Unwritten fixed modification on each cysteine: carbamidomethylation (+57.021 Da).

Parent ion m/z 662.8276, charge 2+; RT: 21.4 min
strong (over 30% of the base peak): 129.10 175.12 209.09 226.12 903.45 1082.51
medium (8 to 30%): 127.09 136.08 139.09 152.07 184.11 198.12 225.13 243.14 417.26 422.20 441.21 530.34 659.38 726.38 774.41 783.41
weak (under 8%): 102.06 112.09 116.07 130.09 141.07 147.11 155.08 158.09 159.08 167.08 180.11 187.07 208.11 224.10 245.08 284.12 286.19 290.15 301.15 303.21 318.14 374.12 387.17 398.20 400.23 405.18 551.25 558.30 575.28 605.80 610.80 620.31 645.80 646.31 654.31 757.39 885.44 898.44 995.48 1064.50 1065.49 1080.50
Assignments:
- y1 +R, 175.12
- y2 +K, 303.21
- y3 +N, 417.26
- y4 +I, 530.34
- y5 +E, 659.38
- y6 +D, 774.41
- y7 +E, 903.45
- b3 +[+43.0058]-SKY, 422.20
- b4 +E, 551.25
- y1-NH3, 158.09
- y2-NH3, 286.19
- y3-NH3, 400.23
- y6-NH3, 757.39
- y7-H2O, 885.44
- b3-NH3, 405.18
- precursor-NH3++, 654.31
- internal-EDE, 374.12
- immonium E, 102.06
- immonium R-NH3, 112.09
- immonium Y, 136.08
Proposed peptide: [+43.0058]-SKYEDEINKR
Assignment confidence: 85%
Alternative assignments: another sequence or form, 15%
Modified residues: carbamylation on the N-terminus | Formula: C55H89N17O21 | Calculated monoisotopic mass: 1323.6419 Da | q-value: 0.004 | Protein match: Keratin, type II cytoskeletal 1b (KRT77, Q7Z794) | Position in protein: 252-261 | Order not fixed by the main ion series: S1-Y3

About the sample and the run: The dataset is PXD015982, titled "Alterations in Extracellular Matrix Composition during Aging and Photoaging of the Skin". Material from Homo sapiens was analysed. Proteins were proteolysed with trypsin. Data were collected on LTQ Orbitrap Velos.